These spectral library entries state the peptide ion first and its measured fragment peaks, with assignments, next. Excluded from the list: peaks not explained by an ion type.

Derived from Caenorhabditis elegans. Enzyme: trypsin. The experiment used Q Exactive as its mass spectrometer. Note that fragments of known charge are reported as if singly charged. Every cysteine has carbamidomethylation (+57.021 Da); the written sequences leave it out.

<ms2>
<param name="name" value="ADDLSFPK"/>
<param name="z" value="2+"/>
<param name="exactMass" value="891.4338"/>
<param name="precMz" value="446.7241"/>
<mz_values>147.112 159.076 187.071 226.154 244.165 298.138 302.098 316.150 391.233 478.266 591.349 706.376 821.406</mz_values>
<intensity_values>12.2 34.3 37.3 13.4 100.0 10.0 23.7 6.9 15.8 30.5 19.5 49.3 26.9</intensity_values>
<ann>"y1" "a2" "b2" "y2-18" "y2" "internal DLS-18" "b3" "internal DLS" "y3" "y4" "y5" "y6" "y7"</ann>
</ms2>
Reliability: very high, 99%

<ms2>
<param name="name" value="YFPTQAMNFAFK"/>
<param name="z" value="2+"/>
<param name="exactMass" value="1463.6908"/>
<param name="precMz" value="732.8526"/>
<mz_values>147.113 171.113 181.096 199.107 230.114 283.144 294.181 311.137 398.205 568.788 626.334 757.373 828.400 939.435 956.466 1057.513 1154.564</mz_values>
<intensity_values>21.4 18.9 9.6 29.1 4.6 81.7 11.4 5.0 6.4 6.2 9.9 12.2 38.2 11.2 32.4 51.9 100.0</intensity_values>
<ann>"y1" "internal PT-28" "internal PT-18" "internal PT" "internal TQ" "a2" "y2" "b2" "internal PTQA" "y10-18^2" "y5" "y6" "y7" "y8-17" "y8" "y9" "y10"</ann>
</ms2>
Reliability: very high, 99%

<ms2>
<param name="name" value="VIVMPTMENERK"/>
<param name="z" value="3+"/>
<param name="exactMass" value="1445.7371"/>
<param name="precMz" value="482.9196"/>
<mz_values>147.112 185.165 213.160 454.219 568.263 806.381 907.435 1004.480</mz_values>
<intensity_values>14.6 56.4 27.3 4.9 8.7 14.2 5.2 100.0</intensity_values>
<ann>"y1" "a2" "b2" "y7^2" "y9^2" "y6" "y7" "y8"</ann>
</ms2>
Reliability: very high, 99%